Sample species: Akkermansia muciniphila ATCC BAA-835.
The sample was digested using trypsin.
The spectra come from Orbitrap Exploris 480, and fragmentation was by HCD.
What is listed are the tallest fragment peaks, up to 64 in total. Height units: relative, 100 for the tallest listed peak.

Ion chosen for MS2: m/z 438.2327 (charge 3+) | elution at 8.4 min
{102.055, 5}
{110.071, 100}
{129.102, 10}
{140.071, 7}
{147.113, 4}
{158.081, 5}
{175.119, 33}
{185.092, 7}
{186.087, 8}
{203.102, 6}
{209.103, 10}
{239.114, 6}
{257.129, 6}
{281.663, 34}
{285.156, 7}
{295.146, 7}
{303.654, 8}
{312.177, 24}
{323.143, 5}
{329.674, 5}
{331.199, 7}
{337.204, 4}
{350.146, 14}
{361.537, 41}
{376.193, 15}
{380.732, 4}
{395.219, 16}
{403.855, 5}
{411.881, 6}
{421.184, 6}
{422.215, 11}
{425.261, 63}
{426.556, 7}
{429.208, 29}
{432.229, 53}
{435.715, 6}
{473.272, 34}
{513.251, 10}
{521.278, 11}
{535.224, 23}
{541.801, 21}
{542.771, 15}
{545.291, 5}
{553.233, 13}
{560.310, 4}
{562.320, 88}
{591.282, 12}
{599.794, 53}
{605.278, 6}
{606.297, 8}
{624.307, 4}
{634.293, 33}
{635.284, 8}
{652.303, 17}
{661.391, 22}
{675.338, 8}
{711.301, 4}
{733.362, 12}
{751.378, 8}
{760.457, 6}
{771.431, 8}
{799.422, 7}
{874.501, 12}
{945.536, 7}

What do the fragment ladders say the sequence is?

For precursor m/z 438.2327 and charge 3+: neutral mass 1311.676 Da.

Starting from water plus a proton (19.018), the y series reads from the C-terminus:
y1 175.119: +156.101 = R
y2 312.177: +137.058 = H
y3 425.261: +113.084 = L/I
y4 562.320: +137.059 = H
y5 661.391: +99.071 = V
y6 760.457: +99.066 = V
y7 874.501: +114.044 = N
y8 945.536: +71.035 = A
MH+ exceeds the last y ion by 367.15, corresponding to an unassigned stretch

b ladder (N-terminus first), start = proton (1.007):
b? 553.233: +552.226 = an unassigned stretch
b? 652.303: +99.070 = V
b? 751.378: +99.075 = V

That gives {367.15}ANVVHLHR; these steps do not settle the rest. L = Leu or Ile.

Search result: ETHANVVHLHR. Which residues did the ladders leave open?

- ETH: calculated 367.149, observed 367.15
Its calculated mass is 1311.680 Da, and the precursor gives 1311.676.

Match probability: 99%
Ion assignments:
110.071 → imm. H
562.320 → y4
425.261 → y3
432.229 → p-H2O^3
361.537 → y9^3
281.663 → y4^2
473.272 → y8^2
634.293 → b6-H2O
175.119 → y1
312.177 → y2
535.224 → b5-H2O
661.391 → y5
541.801 → y9^2
652.303 → b6
395.219 → y10^3
376.193 → b7^2
350.146 → b3-H2O
553.233 → b5
733.362 → b7-H2O
874.501 → y7
422.215 → int(HANV)
209.103 → int(HA)
751.378 → b7
635.284 → b6-NH3
186.087 → int(AN)
331.199 → y5^2
285.156 → int(ANV)
945.536 → y8
203.102 → a2
421.184 → b4-H2O
435.715 → b8-H2O^2
760.457 → y6
239.114 → int(TH)
102.055 → a1
545.291 → y4-NH3
323.143 → int(HAN)
380.732 → y6^2
624.307 → a6